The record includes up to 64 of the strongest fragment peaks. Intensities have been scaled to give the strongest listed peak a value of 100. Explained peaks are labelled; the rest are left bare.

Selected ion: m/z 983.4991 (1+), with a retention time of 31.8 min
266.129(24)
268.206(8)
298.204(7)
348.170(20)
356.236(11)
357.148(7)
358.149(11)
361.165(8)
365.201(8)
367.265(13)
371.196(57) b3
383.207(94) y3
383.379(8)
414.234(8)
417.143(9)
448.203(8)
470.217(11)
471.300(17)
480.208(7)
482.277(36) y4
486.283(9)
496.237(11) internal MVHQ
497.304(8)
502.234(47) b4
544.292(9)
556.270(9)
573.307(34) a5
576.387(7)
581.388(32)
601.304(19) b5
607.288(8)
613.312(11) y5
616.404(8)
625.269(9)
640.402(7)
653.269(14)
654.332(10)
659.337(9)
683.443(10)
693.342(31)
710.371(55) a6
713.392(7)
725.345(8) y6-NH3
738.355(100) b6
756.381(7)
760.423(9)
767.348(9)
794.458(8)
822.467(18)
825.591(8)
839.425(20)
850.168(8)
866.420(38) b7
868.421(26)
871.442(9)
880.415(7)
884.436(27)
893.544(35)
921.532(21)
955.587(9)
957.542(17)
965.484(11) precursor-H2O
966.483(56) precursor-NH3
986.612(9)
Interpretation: LQEMVHQV, confident, 99%
Elemental formula: C42H70N12O13S
Theoretical neutral mass: 982.4906 Da
Precursor error: +1.2 ppm
Cleavages seen: 5 of 7
Protein match: Enhancer of filamentation 1 (NEDD9, Q14511)
Protein's organism: Homo sapiens
Order taken from the database: L1-E3

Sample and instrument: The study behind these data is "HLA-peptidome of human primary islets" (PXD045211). Sampled organism(s): Homo sapiens. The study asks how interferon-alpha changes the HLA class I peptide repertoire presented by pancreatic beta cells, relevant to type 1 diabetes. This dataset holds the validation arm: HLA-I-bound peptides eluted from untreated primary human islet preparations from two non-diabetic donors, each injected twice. Enzyme field: none; sample not digested. Mass spectrometer: timsTOF SCP.